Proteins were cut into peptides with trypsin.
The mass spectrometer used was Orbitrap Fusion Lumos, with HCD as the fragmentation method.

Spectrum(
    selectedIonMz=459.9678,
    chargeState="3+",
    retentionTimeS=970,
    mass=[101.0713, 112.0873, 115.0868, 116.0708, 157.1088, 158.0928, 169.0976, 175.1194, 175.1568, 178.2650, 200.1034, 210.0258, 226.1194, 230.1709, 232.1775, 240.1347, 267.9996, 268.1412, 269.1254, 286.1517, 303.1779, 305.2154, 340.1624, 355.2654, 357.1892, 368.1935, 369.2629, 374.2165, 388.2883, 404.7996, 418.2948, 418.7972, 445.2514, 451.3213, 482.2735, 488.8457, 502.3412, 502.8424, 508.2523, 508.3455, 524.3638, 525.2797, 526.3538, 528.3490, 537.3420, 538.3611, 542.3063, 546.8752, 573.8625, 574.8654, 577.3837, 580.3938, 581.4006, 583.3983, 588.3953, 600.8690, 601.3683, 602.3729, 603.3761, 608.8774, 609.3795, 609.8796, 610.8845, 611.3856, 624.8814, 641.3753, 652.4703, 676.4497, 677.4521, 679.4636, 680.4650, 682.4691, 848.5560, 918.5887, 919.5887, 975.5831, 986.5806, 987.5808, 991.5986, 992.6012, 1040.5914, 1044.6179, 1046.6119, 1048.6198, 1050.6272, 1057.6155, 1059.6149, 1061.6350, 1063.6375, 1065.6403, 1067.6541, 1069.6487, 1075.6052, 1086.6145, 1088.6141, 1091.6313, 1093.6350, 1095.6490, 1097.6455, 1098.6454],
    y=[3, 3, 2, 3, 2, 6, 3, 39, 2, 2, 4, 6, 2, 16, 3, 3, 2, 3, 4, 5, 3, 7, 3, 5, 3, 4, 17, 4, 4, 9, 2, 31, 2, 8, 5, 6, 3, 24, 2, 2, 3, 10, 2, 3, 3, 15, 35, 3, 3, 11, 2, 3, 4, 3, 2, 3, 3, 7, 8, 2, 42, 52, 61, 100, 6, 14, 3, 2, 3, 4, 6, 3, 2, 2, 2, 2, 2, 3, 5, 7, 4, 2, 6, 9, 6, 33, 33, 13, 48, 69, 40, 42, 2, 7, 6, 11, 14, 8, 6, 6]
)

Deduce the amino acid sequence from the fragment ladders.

The neutral mass of the precursor (m/z 459.9678, 3+) is 1376.882 Da.

Start at 19.018 (water plus a proton) and follow the y series from the C-terminus:
y1 175.1194: +156.1016 = R
y2 303.1779: +128.0585 = Q
y3 374.2165: +71.0386 = A
y4 445.2514: +71.0349 = A
y5 542.3063: +97.0549 = P
y6 641.3753: +99.0690 = V
Mass difference, last y ion to MH+: 736.51 = K(+304.21) with the terminal +304.21

Peptide match [TMTpro]-K[TMTpro]VPAAQR; calc. mass 1376.875 Da.

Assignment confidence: very high, 99%
What each peak is:
y1	175.1194
y2	303.1779
y3	374.2165
y4	445.2514
y5	542.3063
y6	641.3753
b1²⁺	369.2629
b2²⁺	418.7972
b4²⁺	502.8424
b5²⁺	538.3611
y1-H2O	157.1088
y1-NH3	158.0928
y2-NH3	286.1517
y3-NH3	357.1892
y5-NH3	525.2797
immonium Q	101.0713
immonium R-NH3	112.0873
tag ion	305.2154